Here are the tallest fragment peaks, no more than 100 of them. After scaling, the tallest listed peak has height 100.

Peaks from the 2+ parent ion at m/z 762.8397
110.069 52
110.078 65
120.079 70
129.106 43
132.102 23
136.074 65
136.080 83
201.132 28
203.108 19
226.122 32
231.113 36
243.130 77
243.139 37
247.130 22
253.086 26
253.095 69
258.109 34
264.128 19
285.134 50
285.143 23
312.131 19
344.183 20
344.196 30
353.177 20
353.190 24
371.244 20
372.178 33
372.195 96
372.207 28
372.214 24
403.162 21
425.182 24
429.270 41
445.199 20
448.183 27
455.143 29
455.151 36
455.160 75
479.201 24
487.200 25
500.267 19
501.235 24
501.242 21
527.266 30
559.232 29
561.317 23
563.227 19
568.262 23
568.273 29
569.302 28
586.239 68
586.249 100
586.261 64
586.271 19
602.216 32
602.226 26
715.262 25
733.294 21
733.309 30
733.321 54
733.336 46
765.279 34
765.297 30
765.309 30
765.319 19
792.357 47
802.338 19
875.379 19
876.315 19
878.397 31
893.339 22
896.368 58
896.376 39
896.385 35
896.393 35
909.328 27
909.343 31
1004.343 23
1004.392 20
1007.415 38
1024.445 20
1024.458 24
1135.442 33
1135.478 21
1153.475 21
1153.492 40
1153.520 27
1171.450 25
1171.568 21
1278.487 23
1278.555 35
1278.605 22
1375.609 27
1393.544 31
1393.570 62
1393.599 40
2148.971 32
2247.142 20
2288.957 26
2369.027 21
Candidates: {"[Gln->pyro-Glu]-QFLEQYFHDSDL": "strong"}
Calculated mass: 1523.6569 Da; Share of listed intensity explained: 28%; Bond coverage: 7 of 11; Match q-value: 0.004; From protein: Tripeptidyl-peptidase 1 (TPP1, O14773); Position in protein: 229-240; Neutral mass: 1523.665 Da; Order not shown by the fragments: Q1-L3, H8-S10
Fragment annotation:
y5	586.249
b3	372.195
imm. F	120.079
imm. Y	136.074
b11	1393.570
y6	733.321
imm. H	110.069
b6	792.357
y7	896.376
y8-NH3	1007.415
int(HDSD)	455.151
a2	231.113
b10	1278.555
a3	344.196
int(FHDS)	487.200
b4	501.235
y1	132.102
y2	247.130
y9	1153.475
y9-H2O	1135.478
y8	1024.445
int(YFHD)	563.227

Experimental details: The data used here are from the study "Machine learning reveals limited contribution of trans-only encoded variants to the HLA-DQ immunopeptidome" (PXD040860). Sampled organism(s): Homo sapiens. Conditions of this sample: run type: fraction series; strain: IHW09004; material: HLA-homozygous B lymphoblastoid cells; medium: RPMI with 15% fetal bovine serum and sodium pyruvate; extract: HLA-DQ-bound peptides (SPVL3 antibody affinity eluate); fraction: RP-HPLC fraction 24. The analysis was done without digesting the sample with a protease. Acquisition instrument: TripleTOF 5600.